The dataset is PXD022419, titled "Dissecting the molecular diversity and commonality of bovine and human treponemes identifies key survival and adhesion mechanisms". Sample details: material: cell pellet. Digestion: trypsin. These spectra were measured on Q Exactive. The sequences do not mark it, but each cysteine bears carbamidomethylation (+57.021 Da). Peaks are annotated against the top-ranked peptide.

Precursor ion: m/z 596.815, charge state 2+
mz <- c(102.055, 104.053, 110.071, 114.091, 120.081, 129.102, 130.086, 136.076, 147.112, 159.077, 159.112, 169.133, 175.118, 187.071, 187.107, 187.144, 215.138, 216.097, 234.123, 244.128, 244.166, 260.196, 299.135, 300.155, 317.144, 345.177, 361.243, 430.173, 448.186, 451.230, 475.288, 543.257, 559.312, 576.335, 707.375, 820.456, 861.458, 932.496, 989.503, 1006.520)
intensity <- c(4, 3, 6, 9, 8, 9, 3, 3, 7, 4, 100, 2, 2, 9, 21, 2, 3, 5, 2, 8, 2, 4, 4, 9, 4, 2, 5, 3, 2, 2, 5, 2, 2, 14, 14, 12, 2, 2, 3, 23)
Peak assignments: 147.112: y1 +K, 260.196: y2 +L, 361.243: y3 +T, 475.288: y4 +N, 576.335: y5 +T, 707.375: y6 +M, 820.456: y7 +L, 1006.520: y9 +GE, 187.107: b2 +SV, 244.128: b3 +G, 129.102: y1-H2O, 130.086: y1-NH3, 559.312: y5-NH3, 989.503: y9-NH3, 159.112: a2, 159.077: internal GE-CO, 187.071: internal GE, 187.144: internal TL-CO, 215.138: internal TL, 216.097: internal TN, 299.135: internal TNT-H2O, 300.155: internal GEL, 317.144: internal TNT, 448.186: internal MTNT, 102.055: E immonium, 104.053: M immonium
Rank 1: SVGELMTNTLK
Match probability: 0.99
Monoisotopic mass: 1191.6169 Da
Explained intensity: 86%
Bonds covered: 9 of 10
Protein match: DNA-directed RNA polymerase subunit beta (rpoB, A0AA87NM94)
Position in protein: 412-422
Precursor neutral mass: 1191.615 Da